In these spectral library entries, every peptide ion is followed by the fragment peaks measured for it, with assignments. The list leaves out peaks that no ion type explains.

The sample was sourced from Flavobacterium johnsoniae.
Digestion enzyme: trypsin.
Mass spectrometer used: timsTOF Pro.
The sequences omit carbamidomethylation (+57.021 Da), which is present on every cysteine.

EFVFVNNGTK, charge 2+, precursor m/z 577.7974
mz:219.148 ab:3 <int FV-CO> / mz:247.142 ab:2 <int FV> / mz:249.123 ab:17 <a2> / mz:259.105 ab:2 <b2-H2O>
mz:277.119 ab:8 <b2> / mz:305.183 ab:3 <y3> / mz:358.177 ab:9 <b3-H2O> / mz:376.187 ab:6 <b3>
mz:387.161 ab:2 <int NNGT> / mz:402.203 ab:2 <y4-NH3> / mz:419.224 ab:6 <y4> / mz:505.242 ab:3 <b4-H2O>
mz:516.241 ab:6 <y5-NH3> / mz:523.248 ab:2 <b4> / mz:533.270 ab:36 <y5> / mz:614.322 ab:2 <y6-H2O>
mz:615.309 ab:6 <y6-NH3> / mz:632.336 ab:61 <y6> / mz:761.393 ab:2 <y7-H2O> / mz:762.380 ab:7 <y7-NH3>
mz:779.406 ab:100 <y7> / mz:860.469 ab:3 <y8-H2O> / mz:878.474 ab:49 <y8> / mz:1025.537 ab:3 <y9>
Match confidence: 99%

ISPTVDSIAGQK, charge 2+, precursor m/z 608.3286
mz:332.195 ab:3 <y3> / mz:516.314 ab:2 <y5> / mz:603.349 ab:4 <y6> / mz:718.377 ab:15 <y7>
mz:817.440 ab:7 <y8> / mz:918.494 ab:9 <y9> / mz:1015.547 ab:100 <y10>
Match confidence: 99%